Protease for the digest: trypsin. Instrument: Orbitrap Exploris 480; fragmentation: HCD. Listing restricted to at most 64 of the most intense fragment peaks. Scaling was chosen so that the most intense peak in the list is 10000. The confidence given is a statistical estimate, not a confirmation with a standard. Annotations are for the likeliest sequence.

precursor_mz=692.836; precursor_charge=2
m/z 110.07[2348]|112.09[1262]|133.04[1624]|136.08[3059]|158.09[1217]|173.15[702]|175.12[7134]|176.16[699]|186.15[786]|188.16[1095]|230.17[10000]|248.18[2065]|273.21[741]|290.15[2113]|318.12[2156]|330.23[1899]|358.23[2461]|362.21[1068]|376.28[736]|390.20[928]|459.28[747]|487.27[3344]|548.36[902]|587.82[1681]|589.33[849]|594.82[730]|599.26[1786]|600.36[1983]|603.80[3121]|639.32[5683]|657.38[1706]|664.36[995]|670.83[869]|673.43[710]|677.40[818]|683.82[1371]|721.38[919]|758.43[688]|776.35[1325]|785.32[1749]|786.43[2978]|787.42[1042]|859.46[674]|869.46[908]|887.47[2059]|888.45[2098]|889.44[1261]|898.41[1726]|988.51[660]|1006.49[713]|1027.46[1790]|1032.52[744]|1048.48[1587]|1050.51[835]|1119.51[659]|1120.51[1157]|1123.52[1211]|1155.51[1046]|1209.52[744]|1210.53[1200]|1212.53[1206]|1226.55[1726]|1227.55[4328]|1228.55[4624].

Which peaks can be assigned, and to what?
112.09 Imm-R-17, 133.04 Imm-C(cam), 136.08 Imm-Y, 158.09 y1-17, 175.12 y1, 230.17 tag ion, 318.12 y2-17, 330.23 a1, 358.23 b1, 459.28 a2, 487.27 b2, 599.26 y4, 600.36 b3, 657.38 b4, 785.32 y6, 869.46 b6-18, 887.47 b6, 898.41 y7, 1027.46 y8, 1032.52 b7-18

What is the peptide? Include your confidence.
(+229.16)-QEIGETYC(+57.02)R (90%)